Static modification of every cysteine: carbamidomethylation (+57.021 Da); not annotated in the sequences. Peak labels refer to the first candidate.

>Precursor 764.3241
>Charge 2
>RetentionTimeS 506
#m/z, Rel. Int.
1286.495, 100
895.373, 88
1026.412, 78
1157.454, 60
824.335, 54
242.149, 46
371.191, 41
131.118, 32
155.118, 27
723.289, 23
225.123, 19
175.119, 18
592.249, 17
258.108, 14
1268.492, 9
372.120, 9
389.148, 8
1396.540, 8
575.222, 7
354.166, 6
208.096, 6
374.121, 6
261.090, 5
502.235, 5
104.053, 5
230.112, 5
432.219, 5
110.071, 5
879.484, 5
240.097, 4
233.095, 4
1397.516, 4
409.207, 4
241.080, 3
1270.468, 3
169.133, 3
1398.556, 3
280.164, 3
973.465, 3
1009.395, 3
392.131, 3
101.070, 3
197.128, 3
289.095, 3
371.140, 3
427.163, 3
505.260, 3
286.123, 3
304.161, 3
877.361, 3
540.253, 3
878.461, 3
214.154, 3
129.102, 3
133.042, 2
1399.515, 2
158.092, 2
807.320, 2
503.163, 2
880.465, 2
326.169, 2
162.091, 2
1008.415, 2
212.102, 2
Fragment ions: 101.070 [immonium Q] | 104.053 [immonium M] | 133.042 [immonium C(cam)] | 158.092 [y1-NH3] | 175.119 [y1] | 214.154 [a2] | 225.123 [b2-NH3] | 230.112 [QE-CO internal] | 233.095 [TM internal] | 240.097 [QE-H2O internal] | 242.149 [b2] | 258.108 [QE internal] | 261.090 [EM internal] | 289.095 [CQ internal] | 304.161 [y2] | 354.166 [b3-NH3] | 371.140 [QEM-H2O internal] | 371.191 [b3] | 374.121 [EMM-H2O internal] | 389.148 [QEM internal] | 392.131 [EMM internal] | 432.219 [y3] | 502.235 [b4] | 575.222 [y4-NH3] | 592.249 [y4] | 723.289 [y5] | 824.335 [y6] | 877.361 [y7-H2O] | 895.373 [y7] | 1009.395 [y8-NH3] | 1026.412 [y8] | 1157.454 [y9] | 1268.492 [y10-H2O] | 1286.495 [y10] | 1396.540 [y11-H2O] | 1397.516 [y11-NH3]
Call: LQEMMATMCQER (99%)
PTMs: only the fixed ones | Theoretical neutral mass: 1526.6350 Da | Share of listed intensity explained: 82% | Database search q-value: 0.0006 | Observed mass: 1526.634 Da

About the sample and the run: Protease used: trypsin. Instrument of acquisition: Orbitrap Fusion Lumos.